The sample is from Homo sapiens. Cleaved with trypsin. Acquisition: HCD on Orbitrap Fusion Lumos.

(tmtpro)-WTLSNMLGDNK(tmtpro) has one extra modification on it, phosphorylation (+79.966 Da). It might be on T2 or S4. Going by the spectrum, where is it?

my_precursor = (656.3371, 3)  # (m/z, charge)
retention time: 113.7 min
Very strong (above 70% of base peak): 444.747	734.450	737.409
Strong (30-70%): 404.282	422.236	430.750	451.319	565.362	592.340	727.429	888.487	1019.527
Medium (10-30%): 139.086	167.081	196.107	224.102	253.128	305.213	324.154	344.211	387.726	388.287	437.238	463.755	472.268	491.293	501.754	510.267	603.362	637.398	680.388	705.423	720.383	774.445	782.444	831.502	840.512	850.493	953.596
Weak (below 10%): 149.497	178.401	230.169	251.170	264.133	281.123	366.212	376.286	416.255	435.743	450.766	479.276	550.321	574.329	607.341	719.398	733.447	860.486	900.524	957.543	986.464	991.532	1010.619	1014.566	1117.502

For b2 at 592.340 and b3 at 705.423, S4 gives a match and placement on T2 gives none. The modification is assigned to S4: (tmtpro)-WTLS(ph)NMLGDNK(tmtpro).

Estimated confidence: 98%
Fragment matches: 451.319 is y1; 565.362 is y2; 680.388 is y3; 737.409 is y4; 850.493 is y5; 491.293 is b1; 592.340 is b2; 705.423 is b3; 986.464 is b5; 1117.502 is b6; 719.398 is y4-H2O; 720.383 is y4-NH3; 574.329 is b2-H2O; 774.445 is b4-H3PO4; 888.487 is b5-H3PO4; 1019.527 is b6-H3PO4; 305.213 is whole tag